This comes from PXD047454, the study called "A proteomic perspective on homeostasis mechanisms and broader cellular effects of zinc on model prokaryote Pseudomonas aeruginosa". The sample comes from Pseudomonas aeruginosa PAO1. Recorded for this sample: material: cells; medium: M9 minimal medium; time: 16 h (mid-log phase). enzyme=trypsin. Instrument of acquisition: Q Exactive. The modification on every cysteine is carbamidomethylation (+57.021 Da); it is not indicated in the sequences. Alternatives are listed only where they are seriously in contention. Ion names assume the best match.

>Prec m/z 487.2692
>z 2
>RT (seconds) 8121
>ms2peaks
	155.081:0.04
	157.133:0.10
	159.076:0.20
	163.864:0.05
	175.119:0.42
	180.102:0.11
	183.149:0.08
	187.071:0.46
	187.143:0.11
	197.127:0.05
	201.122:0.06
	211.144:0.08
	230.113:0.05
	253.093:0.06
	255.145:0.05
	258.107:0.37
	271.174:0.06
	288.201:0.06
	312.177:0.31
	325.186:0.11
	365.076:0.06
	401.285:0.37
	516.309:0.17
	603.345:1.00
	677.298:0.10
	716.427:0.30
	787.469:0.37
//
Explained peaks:
y1	175.119
y2	288.201
y3	401.285
y4	516.309
y5	603.345
y6	716.427
y7	787.469
b2	187.071
b3	258.107
y2-NH3	271.174
a2	159.076
a3	230.113
LS internal	201.122
Candidate sequences: {"ADALSDLLR": "very high, 99%"}
Mods: none
Formula: C41H72N12O15
Calculated monoisotopic mass: 972.5240 Da
Share of listed intensity explained: 75%
Protein: AMB antimetabolite synthetase AmbE (ambE, Q9I1H3)
Taxon: Pseudomonas aeruginosa
Measured neutral mass: 972.524 Da
Order not fixed by the main ion series: A1-D2